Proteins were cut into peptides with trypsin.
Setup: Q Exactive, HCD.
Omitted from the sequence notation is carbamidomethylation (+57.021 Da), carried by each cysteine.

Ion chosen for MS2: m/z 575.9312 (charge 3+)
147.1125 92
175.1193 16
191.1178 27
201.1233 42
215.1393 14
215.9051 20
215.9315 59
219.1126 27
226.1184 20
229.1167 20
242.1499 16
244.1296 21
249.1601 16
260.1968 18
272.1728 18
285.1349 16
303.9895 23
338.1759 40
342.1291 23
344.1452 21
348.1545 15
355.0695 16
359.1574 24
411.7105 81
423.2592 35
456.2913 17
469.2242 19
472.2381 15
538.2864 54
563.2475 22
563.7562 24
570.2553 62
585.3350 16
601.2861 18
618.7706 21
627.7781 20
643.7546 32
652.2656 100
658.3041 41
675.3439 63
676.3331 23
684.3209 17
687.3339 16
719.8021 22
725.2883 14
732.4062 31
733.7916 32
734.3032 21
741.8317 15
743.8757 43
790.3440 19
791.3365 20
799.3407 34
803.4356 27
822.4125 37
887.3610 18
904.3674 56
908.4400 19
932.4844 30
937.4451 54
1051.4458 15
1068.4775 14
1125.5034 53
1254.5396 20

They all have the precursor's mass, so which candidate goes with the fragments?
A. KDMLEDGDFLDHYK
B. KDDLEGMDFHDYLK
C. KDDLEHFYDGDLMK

Choice B (KDDLEGMDFHDYLK). Compare the matched b and y ions: 13 for A, 28 for B and 13 for C.

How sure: 99%
What each peak is: 147.11 -> y1, 260.20 -> y2, 423.26 -> y3, 538.29 -> y4, 675.34 -> y5, 338.18 -> y5²⁺, 822.41 -> y6, 411.71 -> y6²⁺, 937.45 -> y7, 469.22 -> y7²⁺, 1068.48 -> y8, 1125.50 -> y9, 563.25 -> y9²⁺, 1254.54 -> y10, 627.78 -> y10²⁺, 684.32 -> y11²⁺, 741.83 -> y12²⁺, 799.34 -> y13²⁺, 244.13 -> b2, 359.16 -> b3, 472.24 -> b4, 601.29 -> b5, 658.30 -> b6, 904.37 -> b8, 1051.45 -> b9, 652.27 -> b11²⁺, 733.79 -> b12²⁺, 790.34 -> b13²⁺, 618.77 -> y10-H2O²⁺, 226.12 -> b2-H2O, 342.13 -> b3-NH3, 643.75 -> b11-NH3²⁺, 725.29 -> b12-NH3²⁺, 570.26 -> p-NH3³⁺, 201.12 -> DL-CO internal, 229.12 -> DL internal, 285.13 -> FH internal, 344.15 -> DDL internal